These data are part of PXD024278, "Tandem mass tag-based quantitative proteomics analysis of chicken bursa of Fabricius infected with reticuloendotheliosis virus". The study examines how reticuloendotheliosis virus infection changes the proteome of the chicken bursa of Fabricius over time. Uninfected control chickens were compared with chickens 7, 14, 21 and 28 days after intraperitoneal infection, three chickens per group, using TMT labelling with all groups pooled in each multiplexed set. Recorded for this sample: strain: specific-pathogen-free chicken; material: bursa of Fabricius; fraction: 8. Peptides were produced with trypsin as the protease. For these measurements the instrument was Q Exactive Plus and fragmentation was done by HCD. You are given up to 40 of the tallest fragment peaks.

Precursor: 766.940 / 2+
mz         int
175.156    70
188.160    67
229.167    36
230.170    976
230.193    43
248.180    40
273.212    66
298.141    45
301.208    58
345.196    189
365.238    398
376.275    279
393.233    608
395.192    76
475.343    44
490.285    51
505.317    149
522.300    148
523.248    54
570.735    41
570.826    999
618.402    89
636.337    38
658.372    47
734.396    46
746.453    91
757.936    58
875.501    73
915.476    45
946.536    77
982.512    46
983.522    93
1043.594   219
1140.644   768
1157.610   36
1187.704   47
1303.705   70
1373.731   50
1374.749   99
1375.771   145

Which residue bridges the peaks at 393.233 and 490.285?
Gap: 97.052 | Match: proline (P) | Residue mass: 97.053

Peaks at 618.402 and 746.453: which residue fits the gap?
The spacing comes out at 128.051. That corresponds to glutamine (Q), residue mass 128.059.

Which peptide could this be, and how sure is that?
[TMT6plex]-YPPAEQLEK[TMT6plex]
Confidence: confident
Could also be: nothing close

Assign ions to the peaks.
570.826: y(8)++
230.170: intact tag
1140.644: y(8)
393.233: b(1)
365.238: a(1)
376.275: y(1)
1043.594: y(7)
505.317: y(2)
522.300: y(7)++
746.453: y(4)
618.402: y(3)
946.536: y(6)
395.192: int PPAE
875.501: y(5)
757.936: prec-H2O++
523.248: int PPAEQ
490.285: b(2)
658.372: b(4)
298.141: int PAE
915.476: b(6)
636.337: int PPAEQL
1157.610: b(8)

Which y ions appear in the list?
y1, y2, y3, y4, y5, y6, y7 and y8.

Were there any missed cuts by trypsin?
No missed sites.

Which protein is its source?
Carboxypeptidase M (CPM, E1C041), residues 290 to 298.

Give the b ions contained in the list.
b1, b2, b4, b6 and b8.